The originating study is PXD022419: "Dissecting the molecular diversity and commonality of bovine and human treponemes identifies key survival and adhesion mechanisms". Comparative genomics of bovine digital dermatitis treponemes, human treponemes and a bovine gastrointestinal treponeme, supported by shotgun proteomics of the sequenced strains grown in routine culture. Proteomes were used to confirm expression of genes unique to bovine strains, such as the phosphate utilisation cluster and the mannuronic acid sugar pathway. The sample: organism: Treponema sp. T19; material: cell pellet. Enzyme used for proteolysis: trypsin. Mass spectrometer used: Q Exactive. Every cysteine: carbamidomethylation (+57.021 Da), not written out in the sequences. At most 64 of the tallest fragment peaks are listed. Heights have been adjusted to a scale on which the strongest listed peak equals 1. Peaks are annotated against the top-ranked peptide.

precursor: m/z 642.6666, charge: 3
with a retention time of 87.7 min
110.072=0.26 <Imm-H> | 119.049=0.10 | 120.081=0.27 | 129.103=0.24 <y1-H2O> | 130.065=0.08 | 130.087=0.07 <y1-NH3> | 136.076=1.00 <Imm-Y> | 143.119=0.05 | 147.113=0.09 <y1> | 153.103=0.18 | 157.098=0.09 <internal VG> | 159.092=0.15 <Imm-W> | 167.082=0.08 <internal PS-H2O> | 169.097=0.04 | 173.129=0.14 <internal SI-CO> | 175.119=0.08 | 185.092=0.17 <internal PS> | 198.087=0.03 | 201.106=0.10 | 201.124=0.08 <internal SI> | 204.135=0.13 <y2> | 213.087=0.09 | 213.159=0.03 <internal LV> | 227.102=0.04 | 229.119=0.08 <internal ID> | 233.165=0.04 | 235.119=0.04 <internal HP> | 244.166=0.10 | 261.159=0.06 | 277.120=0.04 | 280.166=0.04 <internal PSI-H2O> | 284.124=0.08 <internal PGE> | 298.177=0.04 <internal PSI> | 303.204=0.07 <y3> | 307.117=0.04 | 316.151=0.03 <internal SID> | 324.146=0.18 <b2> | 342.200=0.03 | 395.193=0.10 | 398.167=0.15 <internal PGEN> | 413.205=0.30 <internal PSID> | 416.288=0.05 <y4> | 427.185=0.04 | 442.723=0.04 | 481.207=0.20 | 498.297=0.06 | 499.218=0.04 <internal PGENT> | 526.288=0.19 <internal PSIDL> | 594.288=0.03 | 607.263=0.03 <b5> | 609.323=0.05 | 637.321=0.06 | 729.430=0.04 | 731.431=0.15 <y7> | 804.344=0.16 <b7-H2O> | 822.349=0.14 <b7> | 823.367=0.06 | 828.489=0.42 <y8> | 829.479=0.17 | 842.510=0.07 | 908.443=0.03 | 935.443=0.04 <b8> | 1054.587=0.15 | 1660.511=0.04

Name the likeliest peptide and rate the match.
* WHPGENTLYPSIDLVGK | near certain, 99%

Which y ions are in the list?
y1, y2, y3, y4, y7 and y8.